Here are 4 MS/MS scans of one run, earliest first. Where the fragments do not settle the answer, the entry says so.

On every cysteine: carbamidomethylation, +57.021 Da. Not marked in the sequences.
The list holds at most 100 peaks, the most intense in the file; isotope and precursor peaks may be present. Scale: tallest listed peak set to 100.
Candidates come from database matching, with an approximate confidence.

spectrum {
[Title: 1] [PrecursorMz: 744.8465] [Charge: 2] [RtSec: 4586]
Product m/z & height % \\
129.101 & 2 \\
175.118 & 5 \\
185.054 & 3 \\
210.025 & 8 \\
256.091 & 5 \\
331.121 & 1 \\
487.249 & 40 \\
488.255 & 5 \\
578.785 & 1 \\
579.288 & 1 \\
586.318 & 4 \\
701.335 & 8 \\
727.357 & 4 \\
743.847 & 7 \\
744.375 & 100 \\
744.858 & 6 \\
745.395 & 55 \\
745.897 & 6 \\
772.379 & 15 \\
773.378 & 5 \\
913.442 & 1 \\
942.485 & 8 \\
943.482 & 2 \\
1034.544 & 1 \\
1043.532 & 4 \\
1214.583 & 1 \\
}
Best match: DSAGNTGLGEVPGGEK at M+1
Confidence: fair, 75%
Alternatives: DSAGN(+0.98)TGLGEVPGGEK, speculative, 15%
Protein match: Glucarate dehydratase (gudD, Q88DR6)
Residues: 48-63
Taxon: Pseudomonas putida
Fragment ions under the best match:
y1-H2O: 129.101
b2-H2O: 185.054
b3-H2O: 256.091
b4: 331.121
y5: 487.249
y5 isotope: 488.255
y12++: 579.288
y6: 586.318
y8: 772.379
y8 isotope: 773.378
y10: 942.485
y10 isotope: 943.482
y11: 1043.532
y13: 1214.583

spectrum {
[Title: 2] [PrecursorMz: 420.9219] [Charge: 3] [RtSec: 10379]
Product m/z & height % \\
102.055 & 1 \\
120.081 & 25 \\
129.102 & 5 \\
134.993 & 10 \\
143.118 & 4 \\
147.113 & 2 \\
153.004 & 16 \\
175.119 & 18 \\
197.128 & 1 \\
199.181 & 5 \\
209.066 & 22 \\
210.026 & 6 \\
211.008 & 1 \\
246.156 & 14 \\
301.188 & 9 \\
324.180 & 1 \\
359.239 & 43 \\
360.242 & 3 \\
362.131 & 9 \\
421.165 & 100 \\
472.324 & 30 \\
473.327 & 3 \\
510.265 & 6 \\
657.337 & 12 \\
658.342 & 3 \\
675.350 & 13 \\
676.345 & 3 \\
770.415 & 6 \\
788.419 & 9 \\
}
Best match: ELREFLLLAR at M+1
Confidence: firm, 99%
PTMs: none
Protein match: Membrane-bound lytic murein transglycosylase B (mltB, Q88DM0)
Residues: 176-185
Taxon: Pseudomonas putida
Fragment ions:
a1: 102.055
imm F: 120.081
y1: 175.119
y2: 246.156
y3: 359.239
y3 isotope: 360.242
y4: 472.324
y4 isotope: 473.327
b4-H2O: 510.265
b5-H2O: 657.337
b5-H2O isotope: 658.342
b5: 675.350
b6-H2O: 770.415
b6: 788.419

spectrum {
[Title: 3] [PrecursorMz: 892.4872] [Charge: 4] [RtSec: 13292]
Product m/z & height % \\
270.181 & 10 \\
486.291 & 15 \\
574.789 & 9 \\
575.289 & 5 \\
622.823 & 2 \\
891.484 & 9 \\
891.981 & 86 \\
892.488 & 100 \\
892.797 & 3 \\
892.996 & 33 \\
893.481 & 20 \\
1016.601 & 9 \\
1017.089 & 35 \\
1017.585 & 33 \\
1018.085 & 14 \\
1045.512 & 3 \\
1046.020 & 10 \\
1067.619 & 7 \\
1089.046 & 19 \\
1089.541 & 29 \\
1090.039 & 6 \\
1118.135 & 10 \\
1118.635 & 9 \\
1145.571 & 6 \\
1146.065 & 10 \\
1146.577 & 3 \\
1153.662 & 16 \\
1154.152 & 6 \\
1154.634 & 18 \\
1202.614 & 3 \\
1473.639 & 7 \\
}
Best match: QVGDHLAELGQLATTPEANIIKLPNISASVPQ(+0.98)LK
Confidence: tentative, 55%
Fragment ions:
y4: 486.291
b11++: 574.789
b11++ isotope: 575.289
b12-NH3++: 622.823
parent++++: 892.488
y19++: 1017.089
y19++ isotope: 1017.585
y19++ 2nd isotope: 1018.085
y20++: 1067.619
y21++: 1118.135
y21++ isotope: 1118.635
y22++: 1153.662
y11: 1154.634

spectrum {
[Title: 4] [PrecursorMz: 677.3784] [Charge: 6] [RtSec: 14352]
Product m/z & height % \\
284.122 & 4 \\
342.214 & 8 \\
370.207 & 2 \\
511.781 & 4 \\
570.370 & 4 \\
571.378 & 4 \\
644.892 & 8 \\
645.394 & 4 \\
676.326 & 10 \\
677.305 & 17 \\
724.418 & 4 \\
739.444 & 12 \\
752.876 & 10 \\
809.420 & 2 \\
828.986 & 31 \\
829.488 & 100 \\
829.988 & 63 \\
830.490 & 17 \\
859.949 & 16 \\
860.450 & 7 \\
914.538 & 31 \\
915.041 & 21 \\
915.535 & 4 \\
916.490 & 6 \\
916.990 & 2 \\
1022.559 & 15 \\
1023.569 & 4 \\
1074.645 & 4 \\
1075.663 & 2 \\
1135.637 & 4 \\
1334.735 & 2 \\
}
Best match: IINREIPADIIYEDDQILAFKDIAPAAPVHFLVIPK at M+1
Confidence: tentative, 60%
Fragment ions:
b9++: 511.781
y12++: 644.892
y12++ isotope: 645.394
b6: 739.444
b9: 1022.559
b9 isotope: 1023.569
b10: 1135.637

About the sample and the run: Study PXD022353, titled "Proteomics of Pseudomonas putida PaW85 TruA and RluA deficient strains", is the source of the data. Taxon: Pseudomonas putida KT2440. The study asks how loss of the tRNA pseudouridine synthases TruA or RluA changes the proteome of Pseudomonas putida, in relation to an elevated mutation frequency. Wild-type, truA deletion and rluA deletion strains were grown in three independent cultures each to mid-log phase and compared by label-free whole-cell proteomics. Experimental condition: strain: PaW85 (KT2440 isogenic); material: whole cells; genotype: rluA deletion; medium: M9 glucose + casamino acids; time: mid-log phase. The digest was prepared with trypsin. Recorded on LTQ Orbitrap XL.